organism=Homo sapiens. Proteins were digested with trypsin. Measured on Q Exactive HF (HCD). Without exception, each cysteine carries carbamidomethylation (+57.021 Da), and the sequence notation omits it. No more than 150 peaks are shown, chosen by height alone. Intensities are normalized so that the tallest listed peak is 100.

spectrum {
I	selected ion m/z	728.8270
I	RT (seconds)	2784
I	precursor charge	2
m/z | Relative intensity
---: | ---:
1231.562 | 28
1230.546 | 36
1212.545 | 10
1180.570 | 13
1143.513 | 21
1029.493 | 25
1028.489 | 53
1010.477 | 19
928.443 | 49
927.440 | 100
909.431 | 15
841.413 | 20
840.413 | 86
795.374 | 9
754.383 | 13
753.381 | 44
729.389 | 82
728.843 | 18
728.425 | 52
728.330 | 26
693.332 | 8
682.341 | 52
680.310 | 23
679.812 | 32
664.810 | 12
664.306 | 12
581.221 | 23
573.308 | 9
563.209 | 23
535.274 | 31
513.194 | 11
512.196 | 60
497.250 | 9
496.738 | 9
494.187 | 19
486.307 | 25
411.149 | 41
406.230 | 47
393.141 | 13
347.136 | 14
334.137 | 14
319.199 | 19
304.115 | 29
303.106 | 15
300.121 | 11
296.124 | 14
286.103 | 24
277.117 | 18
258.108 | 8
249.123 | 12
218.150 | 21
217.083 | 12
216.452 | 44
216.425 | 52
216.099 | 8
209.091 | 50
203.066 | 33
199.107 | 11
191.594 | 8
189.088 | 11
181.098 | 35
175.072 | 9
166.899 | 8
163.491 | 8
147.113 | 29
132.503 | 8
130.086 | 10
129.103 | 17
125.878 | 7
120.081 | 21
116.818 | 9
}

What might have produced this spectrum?
EPSDTSSAFESTAK - 99%

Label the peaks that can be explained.
927.440 -> y(9); 840.413 -> y(8); 512.196 -> b(5)-H2O; 1028.489 -> y(10); 682.341 -> y(6); 209.091 -> b(2)-H2O; 928.443 -> y(9) 13C; 406.230 -> y(4); 753.381 -> y(7); 411.149 -> b(4)-H2O; 1230.546 -> y(12); 203.066 -> internal-SD; 535.274 -> y(5); 304.115 -> internal-SDT; 147.113 -> y(1); 1029.493 -> y(10) 13C; 286.103 -> internal-SDT-H2O; 218.150 -> y(2); 1143.513 -> y(11); 120.081 -> F immonium; 841.413 -> y(8) 13C; 319.199 -> y(3); 1010.477 -> y(10)-H2O; 277.117 -> internal-FE; 129.103 -> y(1)-H2O; 909.431 -> y(9)-H2O; 296.124 -> b(3)-H2O; 754.383 -> y(7) 13C; 664.810 -> y(13)(2+) 13C; 217.083 -> internal-DT; 249.123 -> internal-FE-CO; 664.306 -> y(13)(2+); 189.088 -> internal-TS; 300.121 -> internal-PSD; 199.107 -> a(2); 1212.545 -> y(12)-H2O; 130.086 -> y(1)-NH3; 175.072 -> internal-SS

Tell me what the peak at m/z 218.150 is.
The signal at m/z 218.150 is annotated y(2): the last 2 residues (AK), charge 1+.

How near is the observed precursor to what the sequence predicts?
That is an error of +2.0 ppm, since the calculated m/z is 728.8255.